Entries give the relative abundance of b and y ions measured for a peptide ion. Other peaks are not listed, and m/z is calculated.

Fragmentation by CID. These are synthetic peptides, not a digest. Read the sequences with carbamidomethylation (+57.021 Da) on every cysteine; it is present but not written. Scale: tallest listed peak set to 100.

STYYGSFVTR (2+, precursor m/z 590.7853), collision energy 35
175.119   2 "y1" / 189.087   5 "b2" /
276.167   12 "y2" / 352.150   15 "b3" /
375.235   12 "y3" / 415.214   1 "y7^2" /
496.745   98 "y8^2" / 515.214   25 "b4" /
522.303   14 "y4" / 547.269   3 "y9^2" /
572.235   14 "b5" / 609.336   18 "y5" /
659.267   3 "b6" / 666.357   100 "y6" /
806.336   4 "b7" / 829.420   73 "y7" /
905.404   5 "b8" / 992.484   41 "y8" /
1006.452   3 "b9" / 1093.531   1 "y9"

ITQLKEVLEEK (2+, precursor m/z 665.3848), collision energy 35
215.139   2 "b2" / 276.155   20 "y2" /
309.179   1 "y5^2" / 343.198   12 "b3" /
357.213   1 "b6^2" / 405.198   8 "y3" /
456.282   12 "b4" / 463.289   1 "b8^2" /
494.290   1 "y8^2" / 518.282   18 "y4" /
527.811   2 "b9^2" / 558.319   28 "y9^2" /
584.377   4 "b5" / 592.332   2 "b10^2" /
608.843   100 "y10^2" / 617.350   22 "y5" /
713.419   11 "b6" / 746.393   53 "y6" /
812.488   16 "b7" / 874.488   63 "y7" /
925.572   17 "b8" / 987.572   47 "y8" /
1054.614   41 "b9" / 1115.631   20 "y9" /
1183.657   13 "b10" / 1216.678   3 "y10"

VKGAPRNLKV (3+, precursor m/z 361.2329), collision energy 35
118.086   3 "y1" / 143.100   1 "b3^2" /
180.136   1 "y3^2" / 227.145   1 "b5^2" /
228.171   7 "b2" / 237.158   1 "y4^2" /
246.181   2 "y2" / 285.192   2 "b3" /
305.195   12 "b6^2" / 315.208   1 "y5^2" /
356.229   1 "b4" / 362.217   1 "b7^2" /
363.735   1 "y6^2" / 399.253   1 "y7^2" /
418.759   13 "b8^2" / 427.764   100 "y8^2" /
453.282   1 "b5" / 473.308   1 "y4" /
482.806   16 "b9^2" / 491.811   92 "y9^2" /
609.383   8 "b6" / 629.409   1 "y5" /
723.426   1 "b7" / 726.462   1 "y6" /
797.499   1 "y7" / 836.510   1 "b8" /
854.521   1 "y8"

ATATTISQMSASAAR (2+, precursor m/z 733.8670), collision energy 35
244.129   1 "b3" / 246.156   4 "y2" /
317.193   8 "y3" / 345.177   3 "b4" /
404.225   26 "y4" / 411.200   1 "y8^2" /
446.225   3 "b5" / 475.262   20 "y5" /
511.258   1 "y10^2" / 559.309   11 "b6" /
561.782   1 "y11^2" / 562.294   33 "y6" /
612.306   5 "y12^2" / 646.341   3 "b7" /
647.825   5 "y13^2" / 693.335   28 "y7" /
698.348   1 "y14^2" / 774.399   5 "b8" /
821.393   24 "y8" / 905.440   10 "b9" /
908.425   100 "y9" / 992.472   6 "b10" /
1021.510   27 "y10" / 1063.509   7 "b11" /
1122.557   14 "y11" / 1150.541   5 "b12" /
1221.578   3 "b13" / 1223.605   4 "y12" /
1292.615   4 "b14" / 1294.642   1 "y13"

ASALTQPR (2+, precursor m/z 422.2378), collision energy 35
159.076   8 "b2" / 175.119   1 "y1" /
230.114   12 "b3" / 251.143   1 "y4^2" /
272.172   47 "y2" / 307.685   2 "y5^2" /
343.198   55 "b4" / 343.203   55 "y6^2" /
386.719   9 "y7^2" / 400.230   29 "y3" /
444.245   12 "b5" / 501.278   100 "y4" /
572.304   28 "b6" / 614.362   37 "y5" /
669.357   1 "b7" / 685.399   35 "y6" /
772.431   1 "y7"

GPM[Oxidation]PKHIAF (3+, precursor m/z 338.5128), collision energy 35
155.081   4 "b2" / 166.086   50 "y1" /
237.123   8 "y2" / 244.137   1 "y4^2" /
264.136   1 "b5^2" / 302.117   7 "b3" /
308.184   2 "y5^2" / 332.665   55 "b6^2" /
350.207   1 "y3" / 356.711   10 "y6^2" /
389.207   22 "b7^2" / 399.170   3 "b4" /
424.726   100 "b8^2" / 430.228   32 "y7^2" /
478.755   11 "y8^2" / 487.266   1 "y4" /
527.265   1 "b5" / 664.324   5 "b6" /
712.414   1 "y6"